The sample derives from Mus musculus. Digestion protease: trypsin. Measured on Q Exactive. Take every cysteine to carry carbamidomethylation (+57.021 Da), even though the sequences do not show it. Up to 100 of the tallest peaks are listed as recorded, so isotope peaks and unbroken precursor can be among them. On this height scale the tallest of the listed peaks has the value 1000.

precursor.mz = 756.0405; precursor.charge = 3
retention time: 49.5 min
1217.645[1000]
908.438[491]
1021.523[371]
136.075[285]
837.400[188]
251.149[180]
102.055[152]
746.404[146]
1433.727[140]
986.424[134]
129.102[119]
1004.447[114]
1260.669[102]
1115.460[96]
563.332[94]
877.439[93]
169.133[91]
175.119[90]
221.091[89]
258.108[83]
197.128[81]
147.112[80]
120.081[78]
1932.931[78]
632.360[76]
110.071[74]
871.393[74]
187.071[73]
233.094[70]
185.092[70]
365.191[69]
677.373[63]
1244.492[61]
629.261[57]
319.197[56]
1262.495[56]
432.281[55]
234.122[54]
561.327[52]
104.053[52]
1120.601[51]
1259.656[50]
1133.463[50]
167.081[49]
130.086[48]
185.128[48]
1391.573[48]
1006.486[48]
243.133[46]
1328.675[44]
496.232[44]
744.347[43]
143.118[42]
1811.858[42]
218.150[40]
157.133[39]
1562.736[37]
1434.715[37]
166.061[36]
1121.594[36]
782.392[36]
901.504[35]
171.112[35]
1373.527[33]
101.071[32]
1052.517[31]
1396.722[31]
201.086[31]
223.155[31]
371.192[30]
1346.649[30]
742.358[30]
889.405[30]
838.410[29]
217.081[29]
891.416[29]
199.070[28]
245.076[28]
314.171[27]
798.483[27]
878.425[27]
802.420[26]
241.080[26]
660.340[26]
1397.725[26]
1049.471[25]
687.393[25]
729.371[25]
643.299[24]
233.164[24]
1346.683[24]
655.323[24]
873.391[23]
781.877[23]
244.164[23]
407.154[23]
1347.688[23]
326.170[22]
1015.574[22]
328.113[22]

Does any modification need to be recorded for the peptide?
The answer is no.

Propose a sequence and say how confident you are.
YGIGEALESEPVIACNPYKR
Probability: 0.99

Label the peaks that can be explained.
* 175.119 = y1 +R
* 563.332 = y4 +PYK
* 677.373 = y5 +N
* 837.400 = y6 +C
* 908.438 = y7 +A
* 1021.523 = y8 +I
* 1120.601 = y9 +V
* 1217.645 = y10 +P
* 1346.683 = y11 +E
* 1433.727 = y12 +S
* 1562.736 = y13 +E
* 781.877 = y13++
* 1932.931 = y17
* 221.091 = b2 +YG
* 1049.471 = b10
* 660.340 = y5-NH3
* 891.416 = y7-NH3
* 1328.675 = y11-H2O
* 143.118 = int. GI-CO
* 157.133 = int. AL-CO
* 169.133 = int. PV-CO
* 171.112 = int. GI
* 185.128 = int. AL
* 187.071 = int. GE
* 197.128 = int. PV
* 199.070 = int. ES-H2O
* 201.086 = int. EA
* 217.081 = int. ES
* 243.133 = int. LE
* 258.108 = int. GEA
* 314.171 = int. EAL
* 326.170 = int. EPV
* 371.192 = int. IGEA
* 655.323 = int. PVIACN
* 102.055 = immonium E
* 136.075 = immonium Y
* 838.410 = y6 M+1
* 1347.688 = y11 M+1

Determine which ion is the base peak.
Ion y10 is the peak at m/z 1217.645: the last 10 residues (PVIACNPYKR), charge 1+.

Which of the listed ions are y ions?
y1, y4, y5, y6, y7, y8, y9, y10, y11, y12, y13 and y17.